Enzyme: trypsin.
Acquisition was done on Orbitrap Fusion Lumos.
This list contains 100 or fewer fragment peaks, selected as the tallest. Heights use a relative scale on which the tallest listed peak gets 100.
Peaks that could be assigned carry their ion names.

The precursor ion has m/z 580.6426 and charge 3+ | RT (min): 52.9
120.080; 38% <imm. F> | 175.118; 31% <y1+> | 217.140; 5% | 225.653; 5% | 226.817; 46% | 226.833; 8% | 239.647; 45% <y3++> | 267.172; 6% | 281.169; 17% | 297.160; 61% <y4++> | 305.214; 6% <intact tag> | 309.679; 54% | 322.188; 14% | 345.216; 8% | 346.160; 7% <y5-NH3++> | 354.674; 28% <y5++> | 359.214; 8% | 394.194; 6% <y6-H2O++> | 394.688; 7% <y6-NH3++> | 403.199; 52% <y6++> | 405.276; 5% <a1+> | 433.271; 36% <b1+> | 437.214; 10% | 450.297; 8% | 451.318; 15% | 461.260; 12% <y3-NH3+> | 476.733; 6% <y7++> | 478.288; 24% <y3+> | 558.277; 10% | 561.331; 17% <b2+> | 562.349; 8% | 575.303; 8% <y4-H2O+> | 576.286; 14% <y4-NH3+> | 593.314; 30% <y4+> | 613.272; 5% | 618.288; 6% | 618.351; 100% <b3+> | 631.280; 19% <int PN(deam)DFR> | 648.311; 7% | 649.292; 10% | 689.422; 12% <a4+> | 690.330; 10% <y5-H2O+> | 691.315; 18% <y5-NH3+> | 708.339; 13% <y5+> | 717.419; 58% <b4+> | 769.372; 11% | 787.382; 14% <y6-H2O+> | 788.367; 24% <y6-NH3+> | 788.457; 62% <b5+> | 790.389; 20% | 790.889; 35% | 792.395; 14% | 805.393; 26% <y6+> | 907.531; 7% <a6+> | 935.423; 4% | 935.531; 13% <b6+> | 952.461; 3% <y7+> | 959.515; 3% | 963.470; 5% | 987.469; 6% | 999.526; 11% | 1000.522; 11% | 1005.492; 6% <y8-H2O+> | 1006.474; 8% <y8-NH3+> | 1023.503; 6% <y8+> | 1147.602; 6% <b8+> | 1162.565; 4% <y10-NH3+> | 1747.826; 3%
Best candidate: (tmtpro)-QQGVAFPN(deam)DFRR (almost certain)
Calculated mass: 1738.9076 Da
Measured neutral mass: 1738.906 Da
Stretches of unproven order: F10-R11